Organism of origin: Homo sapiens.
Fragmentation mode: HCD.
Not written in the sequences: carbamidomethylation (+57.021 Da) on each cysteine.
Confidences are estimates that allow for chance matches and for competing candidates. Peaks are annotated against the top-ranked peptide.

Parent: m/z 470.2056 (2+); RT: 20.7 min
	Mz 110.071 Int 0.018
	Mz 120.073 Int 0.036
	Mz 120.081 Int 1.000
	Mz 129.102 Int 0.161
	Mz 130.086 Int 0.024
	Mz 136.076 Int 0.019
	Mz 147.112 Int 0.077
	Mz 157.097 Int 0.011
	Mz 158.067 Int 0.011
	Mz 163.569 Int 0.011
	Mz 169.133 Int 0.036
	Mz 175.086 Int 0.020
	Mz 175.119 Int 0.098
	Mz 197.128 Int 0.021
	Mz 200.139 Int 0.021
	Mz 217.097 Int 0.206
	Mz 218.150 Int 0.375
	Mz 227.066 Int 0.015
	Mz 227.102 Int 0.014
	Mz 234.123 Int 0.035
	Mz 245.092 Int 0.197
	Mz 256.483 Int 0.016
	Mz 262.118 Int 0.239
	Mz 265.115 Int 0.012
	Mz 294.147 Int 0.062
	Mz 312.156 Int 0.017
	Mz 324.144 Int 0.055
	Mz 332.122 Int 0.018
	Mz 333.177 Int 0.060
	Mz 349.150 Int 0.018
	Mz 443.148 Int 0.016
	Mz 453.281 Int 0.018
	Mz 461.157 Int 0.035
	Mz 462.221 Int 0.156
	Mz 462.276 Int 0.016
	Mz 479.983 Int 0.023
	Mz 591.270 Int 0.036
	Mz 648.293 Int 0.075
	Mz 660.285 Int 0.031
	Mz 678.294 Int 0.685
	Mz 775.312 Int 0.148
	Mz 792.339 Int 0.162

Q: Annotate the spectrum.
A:
147.112	y1
218.150	y2
333.177	y3
462.221	y4
591.270	y5
678.294	y6
792.339	y7
262.118	b2
349.150	b3
129.102	y1-H2O
130.086	y1-NH3
200.139	y2-H2O
660.285	y6-H2O
775.312	y7-NH3
245.092	b2-NH3
332.122	b3-NH3
234.123	a2
120.081	imm. F

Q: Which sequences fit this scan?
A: FNSEEDAK [confident]